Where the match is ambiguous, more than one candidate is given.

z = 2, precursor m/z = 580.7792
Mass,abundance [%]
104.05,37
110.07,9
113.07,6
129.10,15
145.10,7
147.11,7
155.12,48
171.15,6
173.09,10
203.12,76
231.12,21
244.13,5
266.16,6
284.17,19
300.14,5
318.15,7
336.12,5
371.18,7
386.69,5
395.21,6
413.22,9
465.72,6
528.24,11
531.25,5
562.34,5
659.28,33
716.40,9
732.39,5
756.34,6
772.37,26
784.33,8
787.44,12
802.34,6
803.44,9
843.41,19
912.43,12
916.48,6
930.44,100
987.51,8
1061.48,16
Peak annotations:
  147.11 y(1)
  284.17 y(2)
  413.22 y(3)
  528.24 y(4)
  659.28 y(5)
  772.37 y(6)
  386.69 y(6) 2+
  843.41 y(7)
  930.44 y(8)
  465.72 y(8) 2+
  1061.48 y(9)
  231.12 b(2)
  318.15 b(3)
  129.10 y(1)-H2O
  266.16 y(2)-H2O
  395.21 y(3)-H2O
  912.43 y(8)-H2O
  300.14 b(3)-H2O
  371.18 b(4)-H2O
  203.12 a(2)
  104.05 imm. M
  110.07 imm. H
Peptide matches:
  VMSAIMDEHK (0.99)
Modifications: none; Chemical formula: C48H81N13O16S2; Theoretical neutral mass: 1159.5366 Da; Precursor error: +6.3 ppm; Cleavages seen: 9 of 9; Species: Nitratidesulfovibrio vulgaris; Measured neutral mass: 1159.544 Da

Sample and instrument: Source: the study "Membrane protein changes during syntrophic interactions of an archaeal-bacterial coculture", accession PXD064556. The study's record names Nitratidesulfovibrio vulgaris str. Hildenborough and Methanococcus maripaludis S2. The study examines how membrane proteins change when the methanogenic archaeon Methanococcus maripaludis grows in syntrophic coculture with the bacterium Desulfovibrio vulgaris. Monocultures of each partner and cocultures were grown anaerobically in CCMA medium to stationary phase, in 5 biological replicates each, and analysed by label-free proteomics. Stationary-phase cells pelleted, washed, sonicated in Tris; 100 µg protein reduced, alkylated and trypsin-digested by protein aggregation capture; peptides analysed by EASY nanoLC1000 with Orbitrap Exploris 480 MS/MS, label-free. Conditions of this sample: material: whole cells; medium: CCMA medium, anaerobic, 37 °C; time: stationary phase. Protein digestion was performed with trypsin. How were the spectra acquired? On Orbitrap Exploris 480, using HCD.